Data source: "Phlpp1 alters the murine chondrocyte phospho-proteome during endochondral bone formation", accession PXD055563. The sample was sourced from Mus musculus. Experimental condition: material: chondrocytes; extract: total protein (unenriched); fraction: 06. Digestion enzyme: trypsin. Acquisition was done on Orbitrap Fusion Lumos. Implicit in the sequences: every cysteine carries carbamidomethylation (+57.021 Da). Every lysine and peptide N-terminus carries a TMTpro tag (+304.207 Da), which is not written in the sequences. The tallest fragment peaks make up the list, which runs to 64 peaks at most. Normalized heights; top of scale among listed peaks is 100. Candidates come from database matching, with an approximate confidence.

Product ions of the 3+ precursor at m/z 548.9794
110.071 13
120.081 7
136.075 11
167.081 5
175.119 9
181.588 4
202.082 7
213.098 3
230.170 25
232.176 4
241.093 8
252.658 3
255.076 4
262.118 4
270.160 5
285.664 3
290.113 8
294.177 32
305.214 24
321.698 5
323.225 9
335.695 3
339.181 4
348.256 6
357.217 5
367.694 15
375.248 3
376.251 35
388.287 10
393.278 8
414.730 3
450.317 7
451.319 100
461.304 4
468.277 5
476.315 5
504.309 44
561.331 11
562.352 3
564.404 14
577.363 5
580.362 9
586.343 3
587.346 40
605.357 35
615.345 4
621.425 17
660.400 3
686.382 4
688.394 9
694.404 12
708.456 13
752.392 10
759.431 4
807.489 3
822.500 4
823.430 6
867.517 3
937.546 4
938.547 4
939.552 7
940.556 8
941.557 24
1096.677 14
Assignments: 202.082 (int NS), 305.214 (whole tag), 348.256 (a1), 376.251 (b1), 451.319 (y1), 476.315 (a2), 504.309 (b2), 564.404 (y2), 577.363 (a3), 587.346 (b3-H2O), 605.357 (b3), 621.425 (y3), 688.394 (b4-CH4SO), 708.456 (y4), 752.392 (b4), 759.431 (b5-CH4SO), 822.500 (y5), 823.430 (b5)
Proposed peptide: AQTM(+15.99)ANSGIK
Confidence: 0.99
Precursor mass error: +0.1 ppm; Share of listed intensity explained: 52%; Bonds covered: 9 of 9; Protein: Aminoacyl tRNA synthase complex-interacting multifunctional protein 1 (Aimp1, P31230); Protein positions: 301-310; Species: Mus musculus; Observed mass: 1643.916 Da